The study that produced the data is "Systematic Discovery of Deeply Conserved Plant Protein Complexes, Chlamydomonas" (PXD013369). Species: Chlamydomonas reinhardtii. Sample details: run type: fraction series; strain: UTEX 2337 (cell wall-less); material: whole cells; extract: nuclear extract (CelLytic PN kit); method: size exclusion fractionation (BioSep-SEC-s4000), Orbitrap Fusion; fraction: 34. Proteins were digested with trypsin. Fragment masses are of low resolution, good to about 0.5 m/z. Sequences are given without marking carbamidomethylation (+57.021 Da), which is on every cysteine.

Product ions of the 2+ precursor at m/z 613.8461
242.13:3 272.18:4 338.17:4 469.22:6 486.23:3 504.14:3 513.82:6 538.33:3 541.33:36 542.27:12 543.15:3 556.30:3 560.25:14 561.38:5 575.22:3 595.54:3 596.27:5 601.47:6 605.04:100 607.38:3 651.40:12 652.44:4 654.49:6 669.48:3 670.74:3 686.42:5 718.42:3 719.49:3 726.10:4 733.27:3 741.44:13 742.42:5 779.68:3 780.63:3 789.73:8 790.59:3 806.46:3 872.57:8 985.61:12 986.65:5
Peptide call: QILMSLPTAPR (0.99)
Modifications: none
Molecular formula: C54H95N15O15S
Precursor error: -6.2 ppm
Matched intensity: 68%
Cleavages seen: 6 of 10
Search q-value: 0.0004
Protein's organism: Chlamydomonas reinhardtii
Neutral mass: 1225.678 Da
Ion assignments: precursor-H2O²⁺ (605.04); y5 (541.33); y7 (741.44); y9 (985.61); y5 13C (542.27); y8 (872.57); y6 (654.49); b4-NH3 (469.22); y9 13C (986.65); y7 13C (742.42); b6 (686.42); b3-NH3 (338.17); y2 (272.18); b6-NH3 (669.48); b5-NH3 (556.30); b2 (242.13); b4 (486.23)